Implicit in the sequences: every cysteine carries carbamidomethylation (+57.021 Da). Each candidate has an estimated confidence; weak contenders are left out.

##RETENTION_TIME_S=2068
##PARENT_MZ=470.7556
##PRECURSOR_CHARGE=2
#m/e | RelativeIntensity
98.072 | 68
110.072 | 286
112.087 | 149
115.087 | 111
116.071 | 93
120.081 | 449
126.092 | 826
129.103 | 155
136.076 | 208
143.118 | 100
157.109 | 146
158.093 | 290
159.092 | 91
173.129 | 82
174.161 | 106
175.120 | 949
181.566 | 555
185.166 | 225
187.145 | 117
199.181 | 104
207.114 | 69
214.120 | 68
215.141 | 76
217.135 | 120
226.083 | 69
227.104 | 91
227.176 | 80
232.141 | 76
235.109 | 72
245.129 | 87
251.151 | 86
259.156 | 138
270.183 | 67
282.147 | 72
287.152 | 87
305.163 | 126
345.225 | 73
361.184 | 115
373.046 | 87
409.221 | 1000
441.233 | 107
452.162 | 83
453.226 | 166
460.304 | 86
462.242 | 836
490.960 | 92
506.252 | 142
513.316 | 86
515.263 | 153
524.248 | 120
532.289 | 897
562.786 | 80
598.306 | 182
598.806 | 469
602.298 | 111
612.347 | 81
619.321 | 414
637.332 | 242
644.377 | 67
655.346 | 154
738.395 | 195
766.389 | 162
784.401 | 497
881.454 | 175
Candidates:
1) RFIDSFR (prob. 99%)
Modified residues: none | Calculated mass: 939.4926 Da | Precursor mass error: +4.2 ppm | Cleavages seen: 6 of 6
Peak annotations:
112.087,immonium R-NH3
120.081,immonium F
157.109,y1-H2O
158.093,y1-NH3
175.120,y1
207.114,int SF-CO
235.109,int SF
287.152,b2-NH3
305.163,y2-NH3
409.221,y3
462.242,prec-NH3++
515.263,b4-NH3
524.248,y4
532.289,b4
602.298,b5-NH3
619.321,b5
637.332,y5
738.395,a6
766.389,b6
784.401,y6

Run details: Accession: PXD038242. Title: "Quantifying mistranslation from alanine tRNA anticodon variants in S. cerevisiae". The sample was obtained from Saccharomyces cerevisiae. Sample details: material: cells; medium: medium lacking leucine and uracil. Proteins were digested with trypsin. Acquired on Orbitrap Eclipse with HCD.